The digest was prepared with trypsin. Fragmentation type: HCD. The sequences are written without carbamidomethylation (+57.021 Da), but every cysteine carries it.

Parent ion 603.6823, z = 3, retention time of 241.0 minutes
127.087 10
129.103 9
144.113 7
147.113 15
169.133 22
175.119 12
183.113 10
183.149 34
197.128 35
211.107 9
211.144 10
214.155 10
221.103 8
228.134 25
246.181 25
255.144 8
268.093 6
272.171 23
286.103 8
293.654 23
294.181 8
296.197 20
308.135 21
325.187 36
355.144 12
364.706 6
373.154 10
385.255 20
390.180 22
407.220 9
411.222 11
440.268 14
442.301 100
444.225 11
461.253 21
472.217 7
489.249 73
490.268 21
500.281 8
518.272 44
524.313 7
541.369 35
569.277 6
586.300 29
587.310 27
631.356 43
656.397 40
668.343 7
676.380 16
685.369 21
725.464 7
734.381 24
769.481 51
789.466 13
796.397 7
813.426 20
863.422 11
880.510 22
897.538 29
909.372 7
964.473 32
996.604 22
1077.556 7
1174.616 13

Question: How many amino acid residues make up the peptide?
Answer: It has 16 residues.

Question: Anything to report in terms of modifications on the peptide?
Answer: Yes, the peptide bears carbamylation on the N-terminus.

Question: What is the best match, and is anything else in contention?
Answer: (carb)-KSMVPVQVQLDVPVVK
Chance of being right: 99%
Next best: none in contention

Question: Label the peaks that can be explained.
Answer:
147.11 y1
246.18 y2
442.30 y4
541.37 y5
656.40 y6
769.48 y7
897.54 y8
996.60 y9
390.18 b3
489.25 b4
586.30 b5
293.65 b5++
685.37 b6
813.43 b7
407.22 b7++
129.10 y1-H2O
880.51 y8-NH3
440.27 y8-H2O++
373.15 b3-NH3
472.22 b4-NH3
569.28 b5-NH3
668.34 b6-NH3
796.40 b7-NH3
144.11 a1
461.25 a4
169.13 internal VP-CO
197.13 internal VP
228.13 internal VQ
296.20 internal VPV
325.19 internal PVQ
411.22 internal DVPV

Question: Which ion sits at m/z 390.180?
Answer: Peak m/z 390.180 -> b3: the first 3 residues (KSM), charge 1+.